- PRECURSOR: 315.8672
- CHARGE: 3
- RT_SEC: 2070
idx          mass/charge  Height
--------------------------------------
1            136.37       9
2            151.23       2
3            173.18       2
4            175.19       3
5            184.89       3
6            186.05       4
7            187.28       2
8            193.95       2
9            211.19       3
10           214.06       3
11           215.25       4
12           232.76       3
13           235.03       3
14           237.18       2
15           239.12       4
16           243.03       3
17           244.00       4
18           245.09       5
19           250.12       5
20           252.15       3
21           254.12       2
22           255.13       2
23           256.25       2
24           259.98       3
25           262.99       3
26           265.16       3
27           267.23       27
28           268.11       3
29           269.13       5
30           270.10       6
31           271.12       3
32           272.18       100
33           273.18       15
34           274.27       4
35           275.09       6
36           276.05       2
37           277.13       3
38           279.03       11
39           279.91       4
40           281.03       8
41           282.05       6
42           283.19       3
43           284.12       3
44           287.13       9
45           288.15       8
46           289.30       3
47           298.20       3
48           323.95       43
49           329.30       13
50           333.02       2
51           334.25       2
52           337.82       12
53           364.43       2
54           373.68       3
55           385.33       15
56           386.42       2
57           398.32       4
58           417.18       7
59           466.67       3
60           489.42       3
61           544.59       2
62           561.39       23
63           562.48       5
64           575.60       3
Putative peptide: IK(+57.02)VYLPR
ID confidence: 45%
Next best: (+57.02)-IKVYLPR - 45%
Same sequence; the site is what is uncertain.
Measured neutral mass: 944.580 Da
Peak annotations for the first candidate: 136.37 = imm. Y, 175.19 = y1, 272.18 = y2, 323.95 = y5^2+, 337.82 = b5^2+, 385.33 = y3, 386.42 = y3 M+1, 398.32 = b3, 561.39 = b4, 562.48 = b4 M+1

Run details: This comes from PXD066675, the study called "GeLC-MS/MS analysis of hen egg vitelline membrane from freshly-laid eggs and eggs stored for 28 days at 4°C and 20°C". The sample was obtained from Gallus gallus. Recorded for this sample: strain: Lohmann Tradition laying hens; material: egg vitelline membrane; time: 28 days storage; treatment: storage at 4 °C. The protease used was trypsin. Note that the instrument was LTQ Orbitrap Velos. Fragment masses are of low resolution, good to about 0.5 m/z.